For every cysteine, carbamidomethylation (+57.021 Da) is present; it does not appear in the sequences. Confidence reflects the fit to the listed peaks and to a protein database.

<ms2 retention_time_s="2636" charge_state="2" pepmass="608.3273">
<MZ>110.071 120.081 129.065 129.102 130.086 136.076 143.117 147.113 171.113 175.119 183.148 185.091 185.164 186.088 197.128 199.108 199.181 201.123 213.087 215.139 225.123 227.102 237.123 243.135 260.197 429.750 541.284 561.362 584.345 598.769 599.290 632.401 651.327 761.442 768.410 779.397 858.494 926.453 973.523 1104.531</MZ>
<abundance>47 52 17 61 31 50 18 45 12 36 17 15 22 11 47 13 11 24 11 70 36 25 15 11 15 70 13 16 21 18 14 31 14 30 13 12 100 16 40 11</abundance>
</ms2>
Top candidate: ELDPEASTILK
Match confidence: secure, 99%
Molecular formula: C53H90N12O20; Precursor error: +0.5 ppm; Matched intensity: 55%; Cleavages seen: 7 of 10; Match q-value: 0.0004; Observed mass: 1214.640 Da; Residues whose order the peaks leave open: E1-L2, S7-I9
Fragment matches:
- y(8), 858.494
- y(8)++, 429.750
- a(2), 215.139
- y(1)-H2O, 129.102
- y(1), 147.113
- y(9), 973.523
- b(2)-H2O, 225.123
- y(1)-NH3, 130.086
- y(6), 632.401
- y(7), 761.442
- PE internal, 227.102
- y(5), 561.362
- DP-CO internal, 185.091
- y(2), 260.197
- PE-CO internal, 199.108
- b(2), 243.135
- DP internal, 213.087

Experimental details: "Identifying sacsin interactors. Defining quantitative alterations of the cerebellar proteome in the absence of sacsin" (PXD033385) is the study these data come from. Organisms in this study: Homo sapiens and Mus musculus. Recorded for this sample: strain: C57BL/6; material: cerebellum; genotype: Sacs knockout; extract: whole tissue lysate (8 M urea); method: Orbitrap Exploris 480. Proteins were cut into peptides with trypsin. Fragmentation | HCD.